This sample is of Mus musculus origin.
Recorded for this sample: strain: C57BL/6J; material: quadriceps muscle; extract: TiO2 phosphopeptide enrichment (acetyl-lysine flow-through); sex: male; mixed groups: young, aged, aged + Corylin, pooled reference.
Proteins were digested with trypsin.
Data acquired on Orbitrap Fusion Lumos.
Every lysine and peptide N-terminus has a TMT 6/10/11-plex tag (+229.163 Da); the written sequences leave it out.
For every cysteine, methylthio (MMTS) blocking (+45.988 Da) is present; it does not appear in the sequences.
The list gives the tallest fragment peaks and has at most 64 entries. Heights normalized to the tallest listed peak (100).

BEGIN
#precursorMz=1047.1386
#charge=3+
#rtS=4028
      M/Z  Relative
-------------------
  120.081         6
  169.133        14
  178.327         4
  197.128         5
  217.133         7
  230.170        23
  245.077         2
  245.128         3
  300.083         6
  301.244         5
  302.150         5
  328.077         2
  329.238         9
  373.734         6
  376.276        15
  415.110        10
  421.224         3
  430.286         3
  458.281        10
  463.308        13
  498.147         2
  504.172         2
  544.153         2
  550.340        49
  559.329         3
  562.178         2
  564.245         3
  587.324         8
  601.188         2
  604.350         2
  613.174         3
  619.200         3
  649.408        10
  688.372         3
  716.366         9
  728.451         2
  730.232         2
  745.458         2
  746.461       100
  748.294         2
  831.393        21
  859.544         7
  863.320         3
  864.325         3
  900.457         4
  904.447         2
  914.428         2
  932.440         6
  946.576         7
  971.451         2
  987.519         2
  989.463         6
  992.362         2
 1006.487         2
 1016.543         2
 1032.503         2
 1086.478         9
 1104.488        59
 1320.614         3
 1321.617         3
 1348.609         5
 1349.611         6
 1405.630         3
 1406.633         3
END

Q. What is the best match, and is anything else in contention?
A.
1) VEEEDTGDPFGFDS[+79.9663]DDESLPVSSK	high, 95%

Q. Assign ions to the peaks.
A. 376.28: y1, 463.31: y2, 550.34: y3, 649.41: y4, 746.46: y5, 373.73: y5^2+, 859.54: y6, 946.58: y7, 329.24: b1, 458.28: b2, 587.32: b3, 716.37: b4, 831.39: b5, 932.44: b6, 989.46: b7, 1104.49: b8, 1348.61: b10, 1405.63: b11, 728.45: y5-H2O, 914.43: b6-H2O, 971.45: b7-H2O, 1086.48: b8-H2O, 301.24: a1, 430.29: a2, 559.33: a3, 688.37: a4, 904.45: a6, 1320.61: a10, 169.13: internal PV-CO, 197.13: internal PV, 217.13: internal PF-CO, 245.08: internal ED, 245.13: internal PF, 302.15: internal PFG, 564.25: internal PFGFD, 120.08: immonium F, 230.17: tag ion, 1321.62: a10 isotope, 1349.61: b10 isotope, 1406.63: b11 isotope

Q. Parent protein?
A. Wings apart-like protein homolog (Wapl, Q65Z40), residues 64 to 87.

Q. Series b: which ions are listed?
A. b1, b2, b3, b4, b5, b6, b7, b8, b10 and b11.

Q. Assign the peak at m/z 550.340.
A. That peak, m/z 550.340, is y3: the last 3 residues (SSK), charge 1+.

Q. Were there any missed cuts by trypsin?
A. None were missed.